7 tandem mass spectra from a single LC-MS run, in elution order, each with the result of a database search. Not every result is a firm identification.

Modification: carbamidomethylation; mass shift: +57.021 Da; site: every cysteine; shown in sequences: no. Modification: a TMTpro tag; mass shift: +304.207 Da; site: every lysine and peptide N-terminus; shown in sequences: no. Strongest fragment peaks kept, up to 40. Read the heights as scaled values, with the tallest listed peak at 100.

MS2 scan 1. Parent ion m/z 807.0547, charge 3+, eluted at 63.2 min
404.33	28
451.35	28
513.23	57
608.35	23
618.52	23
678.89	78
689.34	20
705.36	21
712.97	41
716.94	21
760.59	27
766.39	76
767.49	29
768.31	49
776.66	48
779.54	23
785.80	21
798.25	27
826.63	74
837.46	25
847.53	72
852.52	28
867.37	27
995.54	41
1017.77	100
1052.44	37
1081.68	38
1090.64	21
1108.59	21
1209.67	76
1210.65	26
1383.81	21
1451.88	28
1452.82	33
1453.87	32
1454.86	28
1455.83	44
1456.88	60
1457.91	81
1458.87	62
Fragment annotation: 826.63 -> b13++, 768.31 -> y6, 712.97 -> b11++, 995.54 -> y8, 1052.44 -> y9, 867.37 -> y7, 608.35 -> y5
Top candidate: GALM(ox)ANFLTQGQVCCN(deam)GTR
Confidence: probable
Modified residues: oxidation on M4 and deamidation on N16
Elemental formula: C93[13C]7H164N28[15N]2O33S3
Theoretical neutral mass: 2418.1415 Da
Matched intensity: 18%
Taxon: Homo sapiens
Order not fixed by the main ion series: G1-Q10, C15-R19

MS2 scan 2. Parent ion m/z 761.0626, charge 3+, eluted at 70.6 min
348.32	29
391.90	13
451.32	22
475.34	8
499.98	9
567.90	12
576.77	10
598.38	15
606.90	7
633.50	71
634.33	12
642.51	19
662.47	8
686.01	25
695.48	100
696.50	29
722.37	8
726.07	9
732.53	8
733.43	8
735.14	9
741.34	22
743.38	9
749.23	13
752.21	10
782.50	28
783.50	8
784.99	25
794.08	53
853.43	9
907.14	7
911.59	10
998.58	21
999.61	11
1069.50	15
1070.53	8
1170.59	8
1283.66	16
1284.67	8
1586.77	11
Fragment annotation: 695.48 -> y3, 633.50 -> b9-H2O++, 794.08 -> b12++, 696.50 -> y3 isotope, 348.32 -> y3++, 782.50 -> y4, 686.01 -> b10++, 784.99 -> b12-H2O++, 741.34 -> b11-H2O++, 451.32 -> y1, 998.58 -> y6, 642.51 -> b9++, 1283.66 -> b9, 1069.50 -> b7, 598.38 -> y2, 391.90 -> y4++, 999.61 -> y6 isotope, 1586.77 -> b12, 576.77 -> b8-H2O++, 911.59 -> y5, 499.98 -> y6++, 853.43 -> b5, 722.37 -> b4, 783.50 -> y4 isotope, 1284.67 -> b9 isotope, 1070.53 -> b7 isotope, 475.34 -> b2, 1170.59 -> b8, 606.90 -> y8++, 907.14 -> b14-H2O++
Top candidate: GISCMN(deam)TTLSESPFK
Confidence: probable
Modified residues: deamidation on N6
Elemental formula: C86[13C]14H163N19[15N]4O32S2
Theoretical neutral mass: 2280.1627 Da
Matched intensity: 87%
Taxon: Homo sapiens
Order not fixed by the main ion series: G1-I2, S3-C4, N6-T7

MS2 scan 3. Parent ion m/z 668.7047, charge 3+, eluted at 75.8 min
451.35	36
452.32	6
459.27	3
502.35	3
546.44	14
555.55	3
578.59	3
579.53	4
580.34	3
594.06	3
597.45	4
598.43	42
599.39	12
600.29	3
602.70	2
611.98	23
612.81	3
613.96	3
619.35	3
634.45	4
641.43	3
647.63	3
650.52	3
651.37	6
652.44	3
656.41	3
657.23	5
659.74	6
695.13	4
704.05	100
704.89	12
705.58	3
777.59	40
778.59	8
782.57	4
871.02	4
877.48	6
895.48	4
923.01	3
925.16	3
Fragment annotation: 704.05 -> b11++, 598.43 -> y2, 777.59 -> b12++, 451.35 -> y1, 611.98 -> b9++, 546.44 -> b8++, 599.39 -> y2 isotope, 452.32 -> y1 isotope, 877.48 -> b6-H2O, 782.57 -> y4, 634.45 -> b3, 895.48 -> b6, 555.55 -> y7++
Top candidate: DVN(deam)SSSPVMLAFK
Confidence: likely

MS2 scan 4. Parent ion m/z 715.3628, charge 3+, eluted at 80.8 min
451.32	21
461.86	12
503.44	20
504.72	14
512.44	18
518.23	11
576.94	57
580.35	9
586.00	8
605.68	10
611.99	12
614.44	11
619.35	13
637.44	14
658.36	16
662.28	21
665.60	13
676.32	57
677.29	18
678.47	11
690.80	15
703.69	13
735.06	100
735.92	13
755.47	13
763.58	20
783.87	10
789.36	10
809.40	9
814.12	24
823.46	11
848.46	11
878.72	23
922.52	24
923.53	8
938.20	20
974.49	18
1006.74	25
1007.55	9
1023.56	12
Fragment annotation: 735.06 -> b10++, 676.32 -> y6, 1006.74 -> b15++, 814.12 -> b12++, 922.52 -> b5, 938.20 -> b14++, 763.58 -> b11++, 974.49 -> y9, 677.29 -> y6 isotope, 658.36 -> y6-H2O, 619.35 -> y5, 611.99 -> y11++, 1023.56 -> b6, 518.23 -> y4, 614.44 -> b8++, 789.36 -> y7, 809.40 -> b4, 923.53 -> b5 isotope
Top candidate: FNENITFGQLGTFTHN
Confidence: confident
Modified residues: only the fixed ones
Elemental formula: C91[13C]7H143N23[15N]2O29
Theoretical neutral mass: 2143.0659 Da
Matched intensity: 54%
Taxon: Homo sapiens
Order not fixed by the main ion series: F1-N4, F13-T14

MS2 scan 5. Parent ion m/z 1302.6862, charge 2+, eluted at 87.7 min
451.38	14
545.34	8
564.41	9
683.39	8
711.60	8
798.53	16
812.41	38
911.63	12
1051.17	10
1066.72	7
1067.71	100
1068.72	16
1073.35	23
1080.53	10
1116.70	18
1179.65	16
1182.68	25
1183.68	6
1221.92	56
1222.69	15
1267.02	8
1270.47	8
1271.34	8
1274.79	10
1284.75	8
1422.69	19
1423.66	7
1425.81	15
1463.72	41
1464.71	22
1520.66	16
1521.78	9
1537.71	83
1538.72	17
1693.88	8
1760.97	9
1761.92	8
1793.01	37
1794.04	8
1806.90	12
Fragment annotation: 1067.71 -> y7, 1537.71 -> b11, 812.41 -> b4, 1793.01 -> y14, 1182.68 -> y8, 1422.69 -> b10, 1538.72 -> b11 isotope, 1068.72 -> y7 isotope, 1179.65 -> b8, 1520.66 -> b11-NH3, 798.53 -> y4, 1425.81 -> y10, 451.38 -> y1, 1806.90 -> b14, 911.63 -> y5, 1080.53 -> b7, 564.41 -> y2, 1521.78 -> b11-NH3 isotope, 711.60 -> y3, 1794.04 -> y14 isotope, 1693.88 -> b13, 683.39 -> b3, 1423.66 -> b10 isotope, 1183.68 -> y8 isotope
Top candidate: AFCEPGNVENN(deam)GVLSFIK
Confidence: confident
Modified residues: deamidation on N11
Elemental formula: C104[13C]14H184N24[15N]4O35S
Theoretical neutral mass: 2603.3551 Da
Matched intensity: 66%
Taxon: Homo sapiens
Order not fixed by the main ion series: A1-C3, P5-N7, E9-N10, G12-V13

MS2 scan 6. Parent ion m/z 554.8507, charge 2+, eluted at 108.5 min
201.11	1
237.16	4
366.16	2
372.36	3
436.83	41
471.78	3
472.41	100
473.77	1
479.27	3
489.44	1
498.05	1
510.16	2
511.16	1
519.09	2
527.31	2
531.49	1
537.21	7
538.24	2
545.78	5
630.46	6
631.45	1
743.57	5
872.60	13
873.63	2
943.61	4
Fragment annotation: 872.60 -> b5, 630.46 -> b3, 545.78 -> parent-H2O++, 743.57 -> b4, 237.16 -> y2, 943.61 -> b6, 479.27 -> y4, 873.63 -> b5 isotope, 366.16 -> y3, 631.45 -> b3 isotope
Top candidate: LLVLEAF
Confidence: probable
Modified residues: only the fixed ones
Elemental formula: C48[13C]7H90N8[15N]2O13
Theoretical neutral mass: 1107.6864 Da
Matched intensity: 21%
Taxon: Homo sapiens
Order not fixed by the main ion series: L1-V3

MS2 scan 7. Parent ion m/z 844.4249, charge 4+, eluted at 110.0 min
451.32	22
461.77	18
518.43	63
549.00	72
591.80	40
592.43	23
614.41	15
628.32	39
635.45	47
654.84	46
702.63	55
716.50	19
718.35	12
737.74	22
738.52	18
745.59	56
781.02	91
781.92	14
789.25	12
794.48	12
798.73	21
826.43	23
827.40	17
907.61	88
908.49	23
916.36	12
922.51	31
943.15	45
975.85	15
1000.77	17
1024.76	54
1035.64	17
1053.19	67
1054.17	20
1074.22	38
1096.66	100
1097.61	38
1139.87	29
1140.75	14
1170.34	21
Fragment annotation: 1096.66 -> y9 or y20++, 907.61 -> y16++, 549.00 -> y9++, 1053.19 -> y19++, 518.43 -> b2, 1024.76 -> y18++, 943.15 -> y17++, 628.32 -> y5, 1074.22 -> b18++, 922.51 -> b6, 1139.87 -> b19++, 1170.34 -> y21++, 1000.77 -> b17++, 1035.64 -> b7, 614.41 -> y10++, 794.48 -> b4
Top candidate: VNFEGALFSGYAPDGGLFMPEELPQLDR isolated at M+1
Confidence: probable
Modified residues: only the fixed ones
Elemental formula: C148[13C]7H230N34[15N]2O46S
Theoretical neutral mass: 3372.6661 Da
Matched intensity: 51%
Taxon: Homo sapiens
Order not fixed by the main ion series: V1-N2, F3-E4, G5-A6, F8-S9, P13-L17, P20-L23, P24-R28

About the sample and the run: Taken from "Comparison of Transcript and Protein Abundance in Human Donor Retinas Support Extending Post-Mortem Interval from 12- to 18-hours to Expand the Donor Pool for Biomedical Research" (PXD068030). The sample comes from Homo sapiens. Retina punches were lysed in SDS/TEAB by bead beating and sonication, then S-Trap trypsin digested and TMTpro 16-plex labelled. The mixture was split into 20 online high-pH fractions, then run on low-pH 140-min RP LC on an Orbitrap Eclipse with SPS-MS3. Experimental condition: material: retina (macular punch inferior to fovea); mixed in multiplex: post-mortem interval 12 h and 18 h, 7 donors; fraction: high pH fraction 29% acetonitrile. Cleavage enzyme: trypsin. Peptides were fragmented with CID and the spectra were recorded on Orbitrap Eclipse. Fragments were measured at unit resolution, so match them within 0.5 m/z.